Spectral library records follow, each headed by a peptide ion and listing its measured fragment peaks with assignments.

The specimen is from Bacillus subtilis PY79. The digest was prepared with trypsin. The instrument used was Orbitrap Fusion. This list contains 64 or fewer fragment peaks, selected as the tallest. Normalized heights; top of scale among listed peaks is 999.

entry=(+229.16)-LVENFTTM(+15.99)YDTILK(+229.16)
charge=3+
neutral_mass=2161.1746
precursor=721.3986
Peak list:
102.0552: 31 "imm(E)"
110.0715: 109
120.0811: 224 "imm(F)"
136.0760: 166 "imm(Y)"
143.1183: 29
157.0975: 38
167.0820: 28
171.1132: 25
175.1194: 44
176.1601: 51
178.2323: 61
183.1497: 30
185.0925: 33
188.1601: 37
230.1708: 393 "tag ion"
248.1816: 145
259.2661: 999
315.2604: 53 "a1"
317.1764: 33
343.2555: 83 "b1"
376.2769: 373 "y1"
386.2625: 25
433.2986: 33
442.3242: 89 "b2"
447.3149: 33
489.3617: 355 "y2"
529.3484: 39
561.3947: 26
571.3676: 163 "b3"
599.3749: 33
601.3896: 62
602.4463: 74 "y3"
658.3875: 35
685.4109: 278 "b4"
698.4409: 36
703.4937: 105 "y4"
734.4311: 68
758.5121: 35
800.5088: 25 "y5-H2O"
804.4833: 55 "a5"
805.4711: 67
811.5276: 37
818.5211: 88 "y5"
832.4796: 143 "b5"
870.5552: 52
905.5287: 26 "a6"
915.5187: 41 "b6-H2O"
931.5774: 25
933.5261: 60 "b6"
934.5161: 103
981.5273: 39
981.5850: 54 "y6"
998.5542: 71
1016.5622: 133 "b7-H2O"
1029.6130: 33
1032.6268: 53
1034.5748: 62 "b7"
1181.6115: 28 "b8"
1315.7573: 53
1571.8923: 31
1730.0103: 213
1757.9785: 37
1888.1038: 26
1915.1018: 275
END
Conf.: high

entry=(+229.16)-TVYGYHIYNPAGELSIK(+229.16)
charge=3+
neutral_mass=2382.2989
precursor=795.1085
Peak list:
110.0715: 441 "imm(H)"
120.0810: 135
136.0760: 91 "imm(Y)"
167.0819: 25
176.1600: 44
188.1600: 38
205.0975: 24
217.1341: 243
226.1191: 23 "internal-PAG"
230.1707: 324 "tag ion"
245.1290: 81
248.1814: 103
259.2688: 999
262.1193: 91
302.1508: 74
331.2186: 52 "b1"
355.1623: 35 "internal-PAGE"
359.1724: 81
376.2767: 316 "y1"
381.1932: 37
430.2874: 77 "b2"
433.1876: 22
463.3090: 396
476.2531: 29
478.2462: 112
489.3612: 85 "y2"
506.2413: 46
575.2624: 33
576.3934: 159 "y3"
578.3364: 143
593.3514: 71 "b3"
603.2578: 34
620.2843: 24
650.3727: 394 "b4"
679.3842: 100
689.4774: 92 "y4"
718.3958: 28
736.4059: 278
785.4413: 320 "a5"
805.4274: 81
813.4362: 811 "b5"
818.5201: 27 "y5"
823.4377: 361
875.5419: 123 "y6"
879.4523: 25
888.4632: 34
906.4749: 201
906.5040: 28
922.5005: 186 "a6"
946.5789: 49 "y7"
949.4821: 26
950.4944: 472 "b6"
970.4736: 33
1003.4935: 36
1020.5171: 154
1035.5886: 29 "a7"
1043.6311: 140 "y8"
1063.5789: 89 "b7"
1157.6727: 28 "y9"
1167.5858: 33
1186.6859: 26
1224.6073: 43
1281.6284: 101
1340.6877: 39 "b9"
END
Conf.: high